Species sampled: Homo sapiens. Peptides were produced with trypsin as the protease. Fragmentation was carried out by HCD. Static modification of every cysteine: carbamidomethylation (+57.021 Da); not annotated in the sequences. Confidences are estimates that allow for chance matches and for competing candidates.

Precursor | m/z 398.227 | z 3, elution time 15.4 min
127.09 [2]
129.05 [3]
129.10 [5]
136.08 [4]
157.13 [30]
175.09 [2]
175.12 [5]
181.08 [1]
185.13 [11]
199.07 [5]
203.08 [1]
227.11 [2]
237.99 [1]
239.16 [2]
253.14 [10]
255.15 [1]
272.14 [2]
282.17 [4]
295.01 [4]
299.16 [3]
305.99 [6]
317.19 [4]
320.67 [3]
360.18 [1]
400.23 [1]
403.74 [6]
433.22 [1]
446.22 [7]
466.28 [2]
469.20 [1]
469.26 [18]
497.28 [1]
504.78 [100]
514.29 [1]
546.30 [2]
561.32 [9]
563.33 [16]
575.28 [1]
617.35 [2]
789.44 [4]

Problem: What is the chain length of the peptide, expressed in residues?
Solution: The peptide is 11 residues long.

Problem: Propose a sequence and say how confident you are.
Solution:
1. ALAMSRPPPPR - 99%

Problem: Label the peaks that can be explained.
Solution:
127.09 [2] [?]
129.05 [3] [?]
129.10 [5] [?]
136.08 [4] [?]
157.13 [30] [a(2)+]
175.09 [2] [AM-CO internal]
175.12 [5] [y(1)+]
181.08 [1] [?]
185.13 [11] [b(2)+]
199.07 [5] [?]
203.08 [1] [AM internal]
227.11 [2] [?]
237.99 [1] [?]
239.16 [2] [?]
253.14 [10] [?]
255.15 [1] [y(2)-NH3+]
272.14 [2] [?]
282.17 [4] [y(5)++]
295.01 [4] [?]
299.16 [3] [?]
305.99 [6] [?]
317.19 [4] [?]
320.67 [3] [?]
360.18 [1] [?]
400.23 [1] [?]
403.74 [6] [y(7)++]
433.22 [1] [?]
446.22 [7] [AMSR internal]
466.28 [2] [y(4)+]
469.20 [1] [?]
469.26 [18] [y(8)++]
497.28 [1] [?]
504.78 [100] [y(9)++]
514.29 [1] [?]
546.30 [2] [y(5)-NH3+]
561.32 [9] [y(10)++]
563.33 [16] [y(5)+]
575.28 [1] [?]
617.35 [2] [?]
789.44 [4] [y(7)-NH3+]

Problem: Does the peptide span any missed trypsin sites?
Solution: The peptide contains none.

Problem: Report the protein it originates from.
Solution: Aflatoxin B1 aldehyde reductase member 2 (AKR7A2, O43488), residues 27 to 37.